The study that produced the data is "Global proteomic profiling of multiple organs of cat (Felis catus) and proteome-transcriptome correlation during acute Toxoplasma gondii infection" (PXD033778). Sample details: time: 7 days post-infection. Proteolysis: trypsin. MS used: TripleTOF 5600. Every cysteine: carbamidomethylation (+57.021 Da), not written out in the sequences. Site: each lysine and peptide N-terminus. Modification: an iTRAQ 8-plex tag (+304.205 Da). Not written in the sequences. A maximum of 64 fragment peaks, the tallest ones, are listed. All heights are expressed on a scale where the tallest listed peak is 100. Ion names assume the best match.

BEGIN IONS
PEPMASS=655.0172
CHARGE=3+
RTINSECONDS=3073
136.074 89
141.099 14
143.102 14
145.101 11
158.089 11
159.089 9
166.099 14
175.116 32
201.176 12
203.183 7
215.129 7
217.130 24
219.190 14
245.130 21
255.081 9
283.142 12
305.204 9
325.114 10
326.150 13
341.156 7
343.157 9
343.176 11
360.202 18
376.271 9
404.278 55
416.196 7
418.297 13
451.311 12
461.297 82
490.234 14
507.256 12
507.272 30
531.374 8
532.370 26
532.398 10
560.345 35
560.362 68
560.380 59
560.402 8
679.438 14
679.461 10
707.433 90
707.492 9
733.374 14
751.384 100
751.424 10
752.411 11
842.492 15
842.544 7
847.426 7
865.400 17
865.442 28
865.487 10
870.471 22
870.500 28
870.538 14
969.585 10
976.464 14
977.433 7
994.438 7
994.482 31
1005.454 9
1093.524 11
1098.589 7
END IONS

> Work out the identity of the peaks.
136.074: immonium Y, 175.116: y1, 245.130: PF internal, 343.157: VEN internal, 343.176: y3-NH3, 360.202: y3, 404.278: b1, 461.297: b2, 490.234: y4-NH3, 507.272: y4, 532.370: a3, 560.380: b3, 679.438: a4, 707.433: b4, 751.384: y6, 865.442: y7, 870.500: b5, 969.585: b6, 976.464: y8-H2O, 977.433: y8-NH3, 994.482: y8, 1093.524: y9

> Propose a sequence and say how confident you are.
  VGVFYVENPFFGQR, 99%

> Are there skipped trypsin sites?
Count: 0.